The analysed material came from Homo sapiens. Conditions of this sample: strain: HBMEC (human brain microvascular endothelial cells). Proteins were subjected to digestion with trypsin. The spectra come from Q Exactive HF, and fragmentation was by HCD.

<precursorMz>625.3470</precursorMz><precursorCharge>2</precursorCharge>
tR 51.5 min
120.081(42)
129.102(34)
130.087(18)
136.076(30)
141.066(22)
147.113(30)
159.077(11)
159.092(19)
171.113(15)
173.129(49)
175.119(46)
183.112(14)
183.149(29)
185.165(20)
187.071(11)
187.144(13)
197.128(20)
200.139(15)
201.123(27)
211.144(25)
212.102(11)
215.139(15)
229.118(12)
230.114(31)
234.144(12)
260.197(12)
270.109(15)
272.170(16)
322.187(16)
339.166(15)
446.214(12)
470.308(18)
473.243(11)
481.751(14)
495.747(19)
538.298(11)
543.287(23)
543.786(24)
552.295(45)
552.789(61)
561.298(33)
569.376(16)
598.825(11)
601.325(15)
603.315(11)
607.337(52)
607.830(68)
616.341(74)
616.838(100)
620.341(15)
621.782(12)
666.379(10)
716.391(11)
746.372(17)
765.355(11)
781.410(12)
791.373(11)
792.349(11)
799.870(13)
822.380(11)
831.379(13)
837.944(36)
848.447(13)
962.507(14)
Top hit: QVQIDGLVVLK with a calcium ion in place of two protons (+37.947 Da) (unlocalised), tentative, 40%; else something else, tentative, 60%
Peak assignments: 147.113 y1; 260.197 y2; 781.410 y7; 792.349 b7; 129.102 y1-H2O; 130.087 y1-NH3; 339.166 b3-NH3; 200.139 a2; 616.341 p-H2O++; 616.838 p-NH3++